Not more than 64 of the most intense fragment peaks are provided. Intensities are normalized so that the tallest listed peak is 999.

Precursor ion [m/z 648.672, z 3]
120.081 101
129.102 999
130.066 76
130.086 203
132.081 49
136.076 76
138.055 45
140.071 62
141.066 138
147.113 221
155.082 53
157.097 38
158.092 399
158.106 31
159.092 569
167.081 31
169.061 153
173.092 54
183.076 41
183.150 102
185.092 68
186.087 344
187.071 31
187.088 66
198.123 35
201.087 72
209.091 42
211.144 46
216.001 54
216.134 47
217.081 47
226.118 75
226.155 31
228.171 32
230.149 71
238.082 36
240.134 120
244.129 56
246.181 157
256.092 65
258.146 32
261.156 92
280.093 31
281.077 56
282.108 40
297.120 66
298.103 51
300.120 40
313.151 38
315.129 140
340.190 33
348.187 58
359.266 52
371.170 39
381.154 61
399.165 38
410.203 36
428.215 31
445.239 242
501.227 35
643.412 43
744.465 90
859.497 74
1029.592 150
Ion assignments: 147.113 is y1 +K; 246.181 is y2 +V; 359.266 is y3 +I; 643.412 is y6 +GNL; 744.465 is y7 +T; 1029.592 is y10 +GLD; 186.087 is b2 +NA; 315.129 is b3 +E; 129.102 is y1-H2O; 130.086 is y1-NH3; 228.171 is y2-H2O; 169.061 is b2-NH3; 297.120 is b3-H2O; 298.103 is b3-NH3; 158.092 is a2
Ranked matches:
- NAEANADTKGLDTGNLIVK (confidence 0.99)
Modifications: none
Formula: C81H138N24O31
Calculated mass: 1942.9960 Da
Bonds covered: 8 of 18
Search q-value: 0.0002
Residues the ladder does not order: N1-A2, A4-K9, G10-D12, G14-L16

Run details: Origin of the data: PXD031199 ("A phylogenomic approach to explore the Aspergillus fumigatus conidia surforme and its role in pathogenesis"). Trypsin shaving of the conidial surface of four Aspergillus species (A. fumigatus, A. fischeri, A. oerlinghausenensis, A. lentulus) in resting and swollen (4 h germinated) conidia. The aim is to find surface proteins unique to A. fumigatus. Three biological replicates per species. Conditions of this sample: material: conidial surface peptides (trypsin shaving); medium: potato dextrose agar. Proteolytic enzyme: trypsin. Note that the instrument was Q Exactive HF.